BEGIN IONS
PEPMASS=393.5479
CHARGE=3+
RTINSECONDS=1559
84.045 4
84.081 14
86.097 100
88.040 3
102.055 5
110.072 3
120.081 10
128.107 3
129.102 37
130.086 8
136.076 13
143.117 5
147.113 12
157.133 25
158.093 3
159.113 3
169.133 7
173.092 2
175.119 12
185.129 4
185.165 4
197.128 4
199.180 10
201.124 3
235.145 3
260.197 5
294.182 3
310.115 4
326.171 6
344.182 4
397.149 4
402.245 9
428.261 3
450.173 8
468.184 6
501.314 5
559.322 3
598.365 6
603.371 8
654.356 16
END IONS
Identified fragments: 86.097 imm(L/I) | 88.040 imm(D) | 110.072 imm(H) | 157.133 internal-AI-CO | 158.093 y1-NH3 | 169.133 internal-PV-CO | 175.119 y1 | 185.129 internal-AI | 197.128 internal-PV | 310.115 b2 | 397.149 b3 | 402.245 y3 | 450.173 b4-H2O | 468.184 b4 | 501.314 y4 | 598.365 y5
Sequence: [+57.0215]-DHSAIPVINR 0.50; or DH[+57.0215]SAIPVINR 0.25
Measured neutral mass: 1177.622 Da

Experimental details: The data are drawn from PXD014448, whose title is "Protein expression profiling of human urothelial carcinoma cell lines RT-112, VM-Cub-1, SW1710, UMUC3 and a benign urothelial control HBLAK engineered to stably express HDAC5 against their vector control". The sample was prepared from Homo sapiens. Sample details: strain: HBLAK; material: cultured cells; genotype: empty vector control; health: benign urothelial; medium: CnT-Prime epithelial culture medium. Cleavage enzyme: trypsin. Fragmentation by HCD; spectra measured on Q Exactive.